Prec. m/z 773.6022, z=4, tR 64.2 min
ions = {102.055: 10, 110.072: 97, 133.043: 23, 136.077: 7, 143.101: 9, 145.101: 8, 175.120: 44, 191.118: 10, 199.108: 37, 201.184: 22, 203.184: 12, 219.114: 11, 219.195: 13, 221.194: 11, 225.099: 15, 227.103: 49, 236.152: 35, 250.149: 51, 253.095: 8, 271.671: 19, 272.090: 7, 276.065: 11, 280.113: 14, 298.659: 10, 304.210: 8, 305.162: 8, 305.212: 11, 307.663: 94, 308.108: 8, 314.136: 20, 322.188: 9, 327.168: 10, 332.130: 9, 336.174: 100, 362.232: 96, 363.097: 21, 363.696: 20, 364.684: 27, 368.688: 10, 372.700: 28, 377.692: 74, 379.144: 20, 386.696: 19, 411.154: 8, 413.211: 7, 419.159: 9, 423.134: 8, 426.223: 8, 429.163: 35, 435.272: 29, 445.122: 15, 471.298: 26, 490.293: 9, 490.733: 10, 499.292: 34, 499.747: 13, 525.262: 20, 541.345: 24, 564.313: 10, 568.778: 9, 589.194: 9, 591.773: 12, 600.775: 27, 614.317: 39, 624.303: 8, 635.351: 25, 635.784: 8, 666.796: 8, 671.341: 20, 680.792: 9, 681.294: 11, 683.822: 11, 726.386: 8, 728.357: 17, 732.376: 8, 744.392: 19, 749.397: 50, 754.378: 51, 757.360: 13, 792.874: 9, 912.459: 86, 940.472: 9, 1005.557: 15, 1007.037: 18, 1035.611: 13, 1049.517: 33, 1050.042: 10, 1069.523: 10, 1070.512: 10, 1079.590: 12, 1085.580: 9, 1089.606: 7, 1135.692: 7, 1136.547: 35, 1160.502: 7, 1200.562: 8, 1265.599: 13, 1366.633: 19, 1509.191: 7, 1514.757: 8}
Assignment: [iTRAQ8plex]-GHDGTPESDC[Carbamidomethyl]FAFTESHYNAELFR (99%)
PTMs: an iTRAQ 8-plex tag on the N-terminus and carbamidomethylation on C10; Elemental formula: C128[13C]7H191N36[15N]O45S; Theoretical neutral mass: 3090.3721 Da; Explained intensity: 75%; Bonds covered: 21 of 23; Measured neutral mass: 3090.380 Da
Fragment ions:
b4(2+): 336.17
imm. H: 110.07
b1: 362.23
b3(2+): 307.66
y7: 912.46
b5-H2O(2+): 377.69
b5-H2O: 754.38
b2(2+): 250.15
y6: 749.40
internal-PE: 227.10
y1: 175.12
b3: 614.32
internal-TP: 199.11
internal-PESD: 429.16
y9: 1136.55
b2: 499.29
y8: 1049.52
y3: 435.27
b9(2+): 600.78
a2: 471.30
y5: 635.35
imm. C(cam): 133.04
internal-SDC[Carbamidomethyl]: 363.10
b4: 671.34
y8(2+): 525.26
internal-C[Carbamidomethyl]FA: 379.14
internal-PES: 314.14
y11: 1366.63
b5(2+): 386.70
internal-SH: 225.10
internal-C[Carbamidomethyl]F-CO: 280.11
y10: 1265.60
b7(2+): 499.75
y12(2+): 757.36
b9-H2O(2+): 591.77
y11(2+): 683.82
b10(2+)+i: 681.29
internal-FA: 219.11
internal-DC[Carbamidomethyl]: 276.07
whole tag: 305.21
imm. E: 102.06
b3-H2O(2+): 298.66
y4: 564.31
internal-FA-CO: 191.12
b4-H2O(2+): 327.17
y2: 322.19
y13(2+): 792.87
internal-PESDC[Carbamidomethyl]: 589.19
y9(2+): 568.78
b10(2+): 680.79
y2-NH3: 305.16
internal-DC[Carbamidomethyl]F: 423.13
internal-C[Carbamidomethyl]F: 308.11
y6-NH3: 732.38
internal-HD: 253.10
b6-H2O(2+): 426.22
imm. Y: 136.08
y19(2+): 1160.50

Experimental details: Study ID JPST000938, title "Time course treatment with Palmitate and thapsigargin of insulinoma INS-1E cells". In terms of species, the sample is from Rattus rattus. The sample: material: INS-1E insulinoma cells; strain: INS-1E. The digest was prepared with trypsin. The instrument was LTQ Orbitrap Velos, and the fragmentation method was HCD.